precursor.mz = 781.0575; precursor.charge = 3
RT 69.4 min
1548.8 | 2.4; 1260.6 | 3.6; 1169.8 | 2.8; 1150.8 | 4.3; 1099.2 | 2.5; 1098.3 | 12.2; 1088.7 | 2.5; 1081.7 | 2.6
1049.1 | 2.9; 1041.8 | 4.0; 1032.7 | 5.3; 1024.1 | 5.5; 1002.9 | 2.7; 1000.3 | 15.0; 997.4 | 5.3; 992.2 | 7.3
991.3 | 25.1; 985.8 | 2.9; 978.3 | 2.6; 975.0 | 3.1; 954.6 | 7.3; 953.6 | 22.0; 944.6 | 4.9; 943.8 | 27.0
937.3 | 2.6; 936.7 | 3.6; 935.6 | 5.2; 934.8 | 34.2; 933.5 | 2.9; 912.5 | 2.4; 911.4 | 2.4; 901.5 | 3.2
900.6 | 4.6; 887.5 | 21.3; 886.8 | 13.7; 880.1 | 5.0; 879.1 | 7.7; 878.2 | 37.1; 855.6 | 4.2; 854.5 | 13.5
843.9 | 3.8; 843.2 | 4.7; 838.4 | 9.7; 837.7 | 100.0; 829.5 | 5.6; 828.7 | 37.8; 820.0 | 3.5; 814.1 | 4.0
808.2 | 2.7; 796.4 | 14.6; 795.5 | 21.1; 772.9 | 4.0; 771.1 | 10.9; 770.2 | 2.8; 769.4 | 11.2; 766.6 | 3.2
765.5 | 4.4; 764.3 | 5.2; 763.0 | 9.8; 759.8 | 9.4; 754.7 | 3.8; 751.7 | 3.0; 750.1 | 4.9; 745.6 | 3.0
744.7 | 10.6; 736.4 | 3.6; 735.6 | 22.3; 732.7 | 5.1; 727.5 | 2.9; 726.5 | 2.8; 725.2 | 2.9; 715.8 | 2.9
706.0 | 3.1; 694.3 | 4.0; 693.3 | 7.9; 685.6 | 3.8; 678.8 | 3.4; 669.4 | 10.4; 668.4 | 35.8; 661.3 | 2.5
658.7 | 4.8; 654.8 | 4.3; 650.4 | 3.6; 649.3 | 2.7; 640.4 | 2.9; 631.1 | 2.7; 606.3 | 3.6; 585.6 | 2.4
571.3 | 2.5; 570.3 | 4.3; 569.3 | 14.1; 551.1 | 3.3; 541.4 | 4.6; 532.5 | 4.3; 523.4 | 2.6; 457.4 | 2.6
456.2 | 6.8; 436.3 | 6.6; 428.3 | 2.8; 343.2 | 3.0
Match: GADVILVDAGDFSQGTPYVSTTK
Est. probability: 99%
Theoretical neutral mass: 2340.1485 Da | Precursor error: +0.9 ppm | Bond coverage: 9 of 22 | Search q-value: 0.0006 | Species: Butyrivibrio fibrisolvens
Ions assigned:
837.7 y16(2+)
878.2 y17-18(2+)
668.4 b7
934.8 y18-18(2+)
943.8 y18(2+)
991.3 y19-18(2+)
735.6 y14-18(2+)
953.6 y9 or b19(2+)
795.5 y7
1000.3 y19(2+)
569.3 b6
886.8 y17(2+)
854.5 b9
1098.3 b22(2+) or y21-18(2+)
771.1 y15-18(2+)
744.7 y14(2+)
669.4 b7 iso1
456.2 b5
436.3 y4
570.3 b6 iso1
855.6 b9 iso1
1260.6 b13
650.4 b7-18
343.2 b4
715.8 y13(2+)
1081.7 y10
457.4 b5 iso1
911.4 b10

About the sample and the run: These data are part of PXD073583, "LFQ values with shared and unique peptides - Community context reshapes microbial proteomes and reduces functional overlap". Conditions of this sample: medium: YCFA medium. The digestion used trypsin. The peptide ions were fragmented by CID. Expect fragment mass errors of up to 0.5 m/z.